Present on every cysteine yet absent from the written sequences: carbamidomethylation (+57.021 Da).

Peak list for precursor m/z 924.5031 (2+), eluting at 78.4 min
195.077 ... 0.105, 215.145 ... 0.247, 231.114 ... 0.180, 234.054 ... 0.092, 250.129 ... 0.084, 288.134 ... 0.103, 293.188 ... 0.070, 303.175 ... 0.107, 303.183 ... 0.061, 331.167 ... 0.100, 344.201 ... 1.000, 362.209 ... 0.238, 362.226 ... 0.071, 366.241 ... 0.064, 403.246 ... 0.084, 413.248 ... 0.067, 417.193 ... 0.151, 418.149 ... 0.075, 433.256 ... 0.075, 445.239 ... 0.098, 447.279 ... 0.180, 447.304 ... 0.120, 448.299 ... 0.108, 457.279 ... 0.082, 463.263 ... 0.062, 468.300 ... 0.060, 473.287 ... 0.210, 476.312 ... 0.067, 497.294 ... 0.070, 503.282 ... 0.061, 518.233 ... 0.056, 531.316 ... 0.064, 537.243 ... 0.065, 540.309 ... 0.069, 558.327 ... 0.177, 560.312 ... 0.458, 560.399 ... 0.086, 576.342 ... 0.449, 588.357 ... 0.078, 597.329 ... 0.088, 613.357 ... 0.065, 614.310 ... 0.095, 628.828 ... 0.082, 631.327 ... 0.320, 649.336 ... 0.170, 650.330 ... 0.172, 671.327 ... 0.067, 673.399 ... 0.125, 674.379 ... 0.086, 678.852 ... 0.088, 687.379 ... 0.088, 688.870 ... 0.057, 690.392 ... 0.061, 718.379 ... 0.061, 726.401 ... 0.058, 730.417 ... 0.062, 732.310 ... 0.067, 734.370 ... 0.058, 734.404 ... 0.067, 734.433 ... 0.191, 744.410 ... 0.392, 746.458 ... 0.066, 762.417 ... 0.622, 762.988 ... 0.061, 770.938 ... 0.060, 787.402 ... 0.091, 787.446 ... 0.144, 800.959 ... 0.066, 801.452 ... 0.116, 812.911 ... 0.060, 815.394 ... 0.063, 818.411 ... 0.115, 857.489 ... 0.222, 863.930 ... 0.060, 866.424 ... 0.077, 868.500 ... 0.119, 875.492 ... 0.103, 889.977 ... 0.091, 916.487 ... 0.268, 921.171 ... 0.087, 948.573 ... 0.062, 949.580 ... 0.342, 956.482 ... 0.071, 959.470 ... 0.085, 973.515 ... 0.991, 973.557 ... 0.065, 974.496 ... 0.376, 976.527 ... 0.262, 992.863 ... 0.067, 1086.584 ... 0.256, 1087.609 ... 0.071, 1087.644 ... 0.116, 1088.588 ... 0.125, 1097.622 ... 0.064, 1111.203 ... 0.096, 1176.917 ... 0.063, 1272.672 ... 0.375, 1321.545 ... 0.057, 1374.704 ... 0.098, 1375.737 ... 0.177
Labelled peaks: none made
Matches: no confident match

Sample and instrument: Protease for the digest: trypsin. Instrument = timsTOF Pro.